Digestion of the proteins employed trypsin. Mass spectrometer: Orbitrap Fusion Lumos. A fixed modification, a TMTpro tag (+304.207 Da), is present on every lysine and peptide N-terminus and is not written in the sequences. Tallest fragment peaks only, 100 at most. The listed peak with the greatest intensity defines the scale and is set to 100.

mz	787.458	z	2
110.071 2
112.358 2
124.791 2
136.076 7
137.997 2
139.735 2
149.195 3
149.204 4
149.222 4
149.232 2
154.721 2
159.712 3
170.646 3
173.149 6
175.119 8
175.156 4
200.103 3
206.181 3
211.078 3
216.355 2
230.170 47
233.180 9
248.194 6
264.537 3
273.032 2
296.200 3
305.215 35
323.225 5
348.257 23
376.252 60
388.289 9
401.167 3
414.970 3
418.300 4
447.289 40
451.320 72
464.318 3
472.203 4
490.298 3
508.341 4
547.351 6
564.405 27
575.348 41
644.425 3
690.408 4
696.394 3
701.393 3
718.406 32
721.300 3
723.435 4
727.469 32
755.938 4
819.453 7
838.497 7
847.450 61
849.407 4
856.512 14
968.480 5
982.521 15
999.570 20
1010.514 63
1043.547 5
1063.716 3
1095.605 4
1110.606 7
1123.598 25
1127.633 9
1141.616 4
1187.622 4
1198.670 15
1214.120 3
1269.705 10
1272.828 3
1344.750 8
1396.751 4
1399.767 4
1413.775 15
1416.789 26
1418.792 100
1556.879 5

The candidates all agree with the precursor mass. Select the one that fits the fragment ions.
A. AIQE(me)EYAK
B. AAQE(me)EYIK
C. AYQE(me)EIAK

AAQE(me)EYIK, choice B. Totals of matched b and y ions: 4 for A, 14 for B and 4 for C.

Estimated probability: 0.90
Annotation: 136.076 is Y immonium; 200.103 is internal AQ; 305.215 is intact tag; 348.257 is a1; 376.252 is b1; 401.167 is internal QE(me)E; 447.289 is b2; 451.320 is y1; 472.203 is internal AQE(me)E; 547.351 is a3; 564.405 is y2; 575.348 is b3; 690.408 is a4; 718.406 is b4; 727.469 is y3; 819.453 is a5; 838.497 is y4-H2O; 847.450 is b5; 856.512 is y4; 982.521 is a6; 999.570 is y5; 1010.514 is b6; 1095.605 is a7; 1110.606 is y6-NH3; 1123.598 is b7; 1127.633 is y6; 1198.670 is y7